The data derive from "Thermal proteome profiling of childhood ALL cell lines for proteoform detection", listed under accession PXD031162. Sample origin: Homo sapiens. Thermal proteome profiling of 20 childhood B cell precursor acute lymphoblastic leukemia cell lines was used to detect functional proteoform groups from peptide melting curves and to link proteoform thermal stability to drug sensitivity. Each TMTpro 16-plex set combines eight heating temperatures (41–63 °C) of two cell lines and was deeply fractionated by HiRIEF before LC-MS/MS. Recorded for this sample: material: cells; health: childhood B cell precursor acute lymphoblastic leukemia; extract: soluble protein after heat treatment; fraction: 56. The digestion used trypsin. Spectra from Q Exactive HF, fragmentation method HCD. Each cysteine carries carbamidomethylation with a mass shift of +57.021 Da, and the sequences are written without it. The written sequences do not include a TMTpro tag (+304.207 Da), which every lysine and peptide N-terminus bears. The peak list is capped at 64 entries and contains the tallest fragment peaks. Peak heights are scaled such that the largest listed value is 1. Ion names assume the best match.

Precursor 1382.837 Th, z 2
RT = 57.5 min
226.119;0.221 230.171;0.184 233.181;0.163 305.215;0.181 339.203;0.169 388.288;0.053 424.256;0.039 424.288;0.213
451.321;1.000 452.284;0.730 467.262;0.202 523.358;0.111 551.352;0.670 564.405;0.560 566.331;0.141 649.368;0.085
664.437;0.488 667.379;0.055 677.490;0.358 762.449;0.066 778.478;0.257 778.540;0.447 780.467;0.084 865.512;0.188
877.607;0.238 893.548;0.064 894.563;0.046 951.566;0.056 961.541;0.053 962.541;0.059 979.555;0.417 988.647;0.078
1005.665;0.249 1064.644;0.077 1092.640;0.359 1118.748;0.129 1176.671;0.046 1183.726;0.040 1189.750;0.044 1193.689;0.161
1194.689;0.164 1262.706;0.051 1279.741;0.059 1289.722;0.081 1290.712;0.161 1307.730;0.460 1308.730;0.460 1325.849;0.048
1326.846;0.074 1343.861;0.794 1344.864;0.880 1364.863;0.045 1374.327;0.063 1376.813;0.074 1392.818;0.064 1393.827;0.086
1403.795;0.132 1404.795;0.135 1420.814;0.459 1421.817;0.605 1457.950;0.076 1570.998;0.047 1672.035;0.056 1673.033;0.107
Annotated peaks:
451.321,y1
564.405,y2
677.490,y3
778.540,y4
877.607,y5
1005.665,y6
1118.748,y7
1343.861,y9
1570.998,y11
1672.035,y12
452.284,b1
551.352,b2
664.437,b3
778.478,b4
865.512,b5
979.555,b6
1092.640,b7
1193.689,b8
1307.730,b9
1420.814,b10
988.647,y6-NH3
1325.849,y9-H2O
1326.846,y9-NH3
961.541,b6-H2O
1176.671,b8-NH3
1289.722,b9-H2O
1290.712,b9-NH3
1403.795,b10-NH3
424.288,a1
523.358,a2
951.566,a6
1064.644,a7
1279.741,a9
1392.818,a10
226.119,internal-PQ
339.203,internal-IPQ
467.262,internal-PQIQ
566.331,internal-PQIQV
667.379,internal-PQIQVT
305.215,tag ion
962.541,b6-H2O 13C
1194.689,b8 13C
1308.730,b9 13C
1344.864,y9 13C
1393.827,a10 13C
1404.795,b10-NH3 13C
1421.817,b10 13C
1673.033,y12 13C
Best hit: FVLNSNITNIPQIQVTLLK isolated at M+1 90%
Theoretical neutral mass: 2762.6555 Da
Matched intensity: 92%
Bond coverage: 17 of 18
Measured neutral mass: 2763.659 Da (M+1 peak)
Residues the ladder does not order: P11-Q12